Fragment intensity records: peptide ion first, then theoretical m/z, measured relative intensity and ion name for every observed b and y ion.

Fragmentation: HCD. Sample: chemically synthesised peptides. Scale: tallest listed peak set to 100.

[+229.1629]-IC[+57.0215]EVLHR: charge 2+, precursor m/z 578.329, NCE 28
175.119	100	y1
312.178	8	y2
343.254	23	b1
425.262	5	y3
491.273	9	b6++
503.285	6	b2
524.330	23	y4
632.328	28	b3
653.373	6	y5
731.396	21	b4
813.404	25	y6
844.480	42	b5
981.539	36	b6

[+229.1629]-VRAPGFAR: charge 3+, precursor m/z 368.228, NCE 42
175.119	100	y1
243.174	55	b2++
246.156	22	y2
274.153	19	y5++
278.692	5	b3++
327.218	6	b4++
329.239	64	b1
355.729	25	b5++
387.722	4	y7++
393.224	19	y3
450.246	89	y4
547.299	68	y5
618.336	24	y6
710.451	8	b5

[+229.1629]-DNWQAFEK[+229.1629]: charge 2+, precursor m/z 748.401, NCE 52
345.197	100	b1
376.276	21	y1
459.240	57	b2
505.318	6	y2
645.319	16	b3
652.387	3	y3
723.424	2	y4
773.378	11	b4
844.415	3	b5

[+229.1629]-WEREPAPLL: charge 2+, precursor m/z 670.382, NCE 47
132.102	13	y1
245.186	56	y2
342.239	84	y3
413.276	10	y4
415.722	48	b4++
416.250	83	b1
464.248	54	b5++
499.766	24	b6++
510.329	10	y5
545.292	100	b2
548.293	24	b7++
701.393	17	b3
795.472	14	y7
830.436	10	b4
924.515	6	y8
927.489	10	b5
998.526	14	b6

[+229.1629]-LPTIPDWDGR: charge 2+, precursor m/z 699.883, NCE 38
175.119	8	y1
232.140	100	y2
343.254	79	b1
347.167	3	y3
440.307	2	b2
533.247	47	y4
541.355	14	b3
648.274	1	y5
654.439	15	b4
745.326	15	y6
858.410	3	y7
866.518	10	b6
959.458	2	y8
1056.511	44	y9
1167.625	4	b8

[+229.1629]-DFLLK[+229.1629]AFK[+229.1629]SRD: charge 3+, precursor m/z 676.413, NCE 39
290.146	7	y2
345.197	100	b1
377.178	14	y3
476.774	5	y6++
492.266	47	b2
538.349	19	b5++
573.868	7	b6++
605.350	42	b3
647.402	11	b7++
655.403	11	y7++
711.945	14	y8++
718.434	28	b4
734.436	7	y4
768.487	11	y9++
826.031	4	b8++
842.022	42	y10++
869.547	23	b9++
881.504	11	y5
952.541	19	y6
1075.692	5	b5
1146.729	2	b6
1309.799	4	y7
1422.883	4	y8

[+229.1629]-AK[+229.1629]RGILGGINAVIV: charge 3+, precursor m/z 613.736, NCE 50
118.086	5	y1
231.170	18	y2
301.207	7	b1
329.736	2	b2++
407.787	7	b3++
436.298	3	b4++
492.840	5	b5++
549.382	8	b6++
577.892	16	b7++
606.403	95	b8++
658.465	2	b2
662.945	29	b9++
719.967	100	b10++
755.485	5	b11++
814.566	2	b3
1211.799	7	b8